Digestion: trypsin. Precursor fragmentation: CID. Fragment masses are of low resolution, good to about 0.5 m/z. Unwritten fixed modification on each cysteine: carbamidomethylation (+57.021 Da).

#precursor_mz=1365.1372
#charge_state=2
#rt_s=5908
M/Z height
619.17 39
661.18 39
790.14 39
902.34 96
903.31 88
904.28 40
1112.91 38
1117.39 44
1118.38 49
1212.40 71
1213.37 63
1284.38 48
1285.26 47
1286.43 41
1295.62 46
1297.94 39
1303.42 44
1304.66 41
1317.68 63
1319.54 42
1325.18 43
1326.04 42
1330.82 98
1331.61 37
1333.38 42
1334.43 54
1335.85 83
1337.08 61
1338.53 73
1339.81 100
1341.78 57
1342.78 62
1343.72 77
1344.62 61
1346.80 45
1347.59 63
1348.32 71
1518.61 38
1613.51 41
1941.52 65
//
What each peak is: 619.17 is b6, 661.18 is y7, 902.34 is y9, 1117.39 is y11, 1212.40 is b11, 1213.37 is b11 13C, 1317.68 is y13
Potential peptides:
1) (-17.03)-QFGGFVSDYEVAEEASQLQADLAGSK [60%]
Neutral mass: 2728.260 Da